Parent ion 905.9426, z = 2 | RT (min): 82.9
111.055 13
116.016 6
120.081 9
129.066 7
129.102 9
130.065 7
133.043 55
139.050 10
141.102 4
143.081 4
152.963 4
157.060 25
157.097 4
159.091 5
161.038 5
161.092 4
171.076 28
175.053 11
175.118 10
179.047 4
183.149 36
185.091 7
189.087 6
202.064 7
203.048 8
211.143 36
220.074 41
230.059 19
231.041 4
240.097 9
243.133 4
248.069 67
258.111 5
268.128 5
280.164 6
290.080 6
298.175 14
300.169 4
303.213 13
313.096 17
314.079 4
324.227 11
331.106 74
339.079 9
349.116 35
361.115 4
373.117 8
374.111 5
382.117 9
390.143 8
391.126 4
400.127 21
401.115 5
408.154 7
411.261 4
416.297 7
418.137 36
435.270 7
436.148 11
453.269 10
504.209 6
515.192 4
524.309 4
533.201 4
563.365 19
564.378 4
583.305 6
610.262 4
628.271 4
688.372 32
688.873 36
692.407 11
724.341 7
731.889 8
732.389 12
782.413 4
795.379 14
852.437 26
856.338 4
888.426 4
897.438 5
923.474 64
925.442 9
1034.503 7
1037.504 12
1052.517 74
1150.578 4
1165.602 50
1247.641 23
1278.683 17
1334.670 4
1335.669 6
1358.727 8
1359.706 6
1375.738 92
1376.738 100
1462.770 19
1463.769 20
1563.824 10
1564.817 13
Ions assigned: y2 (303.213) | y3 (416.297) | y4 (563.365) | y5 (692.407) | y6 (852.437) | y7 (923.474) | y8 (1052.517) | y9 (1165.602) | y9++ (583.305) | y10 (1278.683) | y11 (1375.738) | y11++ (688.372) | y12 (1462.770) | y12++ (731.889) | y13 (1563.824) | y13++ (782.413) | b2 (248.069) | b3 (349.116) | b4 (436.148) | b5 (533.201) | y1-H2O (129.102) | y8-H2O (1034.503) | b2-H2O (230.059) | b3-H2O (331.106) | b4-H2O (418.137) | b5-H2O (515.192) | b6-H2O (628.271) | a1 (133.043) | a2 (220.074) | a4 (408.154) | prec-NH3++ (897.438) | SP-CO internal (157.097) | ST-CO internal (161.092) | ST-H2O internal (171.076) | PL-CO internal (183.149) | SP internal (185.091) | ST internal (189.087) | PL internal (211.143) | LE internal (243.133) | SPL-H2O internal (280.164) | C(cam)E internal (290.080) | SPL internal (298.175) | PLL internal (324.227) | EAC(cam) internal (361.115) | SPLL internal (411.261) | PLLE internal (453.269) | PLLEA internal (524.309) | Imm-F (120.081) | y11++ isotope (688.873) | y12++ isotope (732.389) | y11 isotope (1376.738) | y12 isotope (1463.769) | y13 isotope (1564.817)
Candidates:
1. C(cam)STSPLLEAC(cam)EFLRK (prob. 99%)
Molecular formula: C77H127N21O25S2
Monoisotopic mass: 1809.8753 Da
Precursor mass error: -2.6 ppm
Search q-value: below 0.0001
From protein: Lactotransferrin (LTF, P02788)
Neutral mass: 1809.871 Da
Order not fixed by the main ion series: C1-S2, R14-K15

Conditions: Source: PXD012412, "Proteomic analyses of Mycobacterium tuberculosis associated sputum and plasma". Species listed for the study: Mycobacterium tuberculosis and Homo sapiens. Sample conditions: extract: FASP tryptic digest. Proteolysis was carried out with trypsin. Instrument and fragmentation method: Q Exactive, HCD.